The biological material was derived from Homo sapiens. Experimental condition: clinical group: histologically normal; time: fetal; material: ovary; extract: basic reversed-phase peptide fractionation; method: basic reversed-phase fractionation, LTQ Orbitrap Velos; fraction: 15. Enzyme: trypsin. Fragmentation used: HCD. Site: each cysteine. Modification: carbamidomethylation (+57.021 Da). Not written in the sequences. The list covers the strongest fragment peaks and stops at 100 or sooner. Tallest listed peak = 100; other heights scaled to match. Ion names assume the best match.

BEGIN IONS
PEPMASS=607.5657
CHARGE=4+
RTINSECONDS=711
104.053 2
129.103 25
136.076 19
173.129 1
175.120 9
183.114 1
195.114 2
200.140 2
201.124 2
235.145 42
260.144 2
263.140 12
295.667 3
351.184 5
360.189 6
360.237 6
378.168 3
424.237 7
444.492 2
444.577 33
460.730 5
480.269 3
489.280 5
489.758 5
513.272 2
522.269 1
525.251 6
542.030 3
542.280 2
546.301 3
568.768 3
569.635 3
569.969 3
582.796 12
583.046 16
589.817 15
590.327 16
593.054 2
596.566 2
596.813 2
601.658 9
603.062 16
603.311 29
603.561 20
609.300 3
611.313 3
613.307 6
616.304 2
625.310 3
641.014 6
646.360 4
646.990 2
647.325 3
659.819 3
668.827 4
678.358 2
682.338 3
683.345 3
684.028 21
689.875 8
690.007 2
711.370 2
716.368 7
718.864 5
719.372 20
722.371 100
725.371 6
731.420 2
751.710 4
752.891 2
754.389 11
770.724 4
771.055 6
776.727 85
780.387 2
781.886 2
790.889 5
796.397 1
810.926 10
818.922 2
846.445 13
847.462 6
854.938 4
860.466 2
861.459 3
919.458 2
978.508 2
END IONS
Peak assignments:
175.120: y1
360.237: y3
489.280: y4
590.327: y5
295.667: y5^2+
719.372: y6
360.189: y6^2+
847.462: y7
424.237: y7^2+
978.508: y8
489.758: y8^2+
546.301: y9^2+
589.817: y10^2+
646.360: y11^2+
689.875: y12^2+
818.922: y14^2+
641.014: y16^3+
684.028: y17^3+
513.272: y17^4+
722.371: y18^3+
542.030: y18^4+
776.727: y19^3+
582.796: y19^4+
263.140: b2
378.168: b3
460.730: b7^2+
525.251: b8^2+
568.768: b9^2+
625.310: b10^2+
668.827: b11^2+
725.371: b12^2+
790.889: b13^2+
854.938: b14^2+
919.458: b15^2+
613.307: b15^3+
646.990: b16^3+
690.007: b17^3+
751.710: b19^3+
351.184: y6-18^2+
616.304: b10-18^2+
659.819: b11-18^2+
716.368: b12-18^2+
781.886: b13-18^2+
235.145: a2
603.062: precursor-18^4+
603.311: precursor-17^4+
173.129: SI-28 internal
183.114: SI-18 internal
201.124: SI internal
260.144: MK internal
104.053: Imm-M
136.076: Imm-Y
542.280: y18^4+ M+1
583.046: y19^4+ M+1
603.561: precursor-17^4+ M+1
647.325: b16^3+ M+1
Match: VYDERKEESISLMKETEGKR
P(correct): 99%
Molecular formula: C102H171N29O37S
Precursor mass error: +9.3 ppm
Bond coverage: 17 of 19
Protein: Structural maintenance of chromosomes protein 3 (SMC3, Q9UQE7)
Location: 167-186
Organism: Homo sapiens
Neutral mass: 2426.234 Da